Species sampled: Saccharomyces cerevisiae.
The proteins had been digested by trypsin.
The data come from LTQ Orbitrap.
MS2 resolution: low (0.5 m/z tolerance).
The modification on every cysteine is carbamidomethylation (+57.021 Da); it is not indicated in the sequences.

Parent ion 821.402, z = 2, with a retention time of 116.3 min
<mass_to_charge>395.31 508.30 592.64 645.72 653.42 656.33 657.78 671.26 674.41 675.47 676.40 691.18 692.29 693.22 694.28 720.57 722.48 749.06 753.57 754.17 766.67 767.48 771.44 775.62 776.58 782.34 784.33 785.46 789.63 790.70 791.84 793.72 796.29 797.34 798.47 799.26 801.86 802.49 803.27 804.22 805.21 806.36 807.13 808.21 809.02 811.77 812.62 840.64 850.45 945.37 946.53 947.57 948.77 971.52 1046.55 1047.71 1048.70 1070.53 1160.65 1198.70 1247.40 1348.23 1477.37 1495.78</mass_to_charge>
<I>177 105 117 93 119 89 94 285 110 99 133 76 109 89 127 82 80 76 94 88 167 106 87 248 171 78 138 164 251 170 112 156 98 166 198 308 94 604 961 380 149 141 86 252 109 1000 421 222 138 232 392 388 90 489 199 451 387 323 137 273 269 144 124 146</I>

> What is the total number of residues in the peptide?
The peptide is 15 residues long.

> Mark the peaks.
395.31 [y3 +TFK], 508.30 [y4 +L], 753.57 [y6 +NM], 840.64 [y7 +S], 971.52 [y8 +M], 1070.53 [y9 +V], 1198.70 [y10 +Q], 656.33 [y11 2+ +L], 671.26 [b7], 802.49 [b8 +M], 1495.78 [b14], 653.42 [b7-H2O], 784.33 [b8-H2O], 785.46 [b8-NH3]

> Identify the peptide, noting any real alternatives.
DGSALQVMSNMLTFK
Confidence: 99%

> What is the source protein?
Presequence protease, mitochondrial (CYM1, P32898), residues 829 to 843.

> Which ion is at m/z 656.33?
m/z 656.33 is y11 2+: the last 11 residues (LQVMSNMLTFK), charge 2+.

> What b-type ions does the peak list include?
b7, b8 and b14.

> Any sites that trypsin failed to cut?
No missed sites.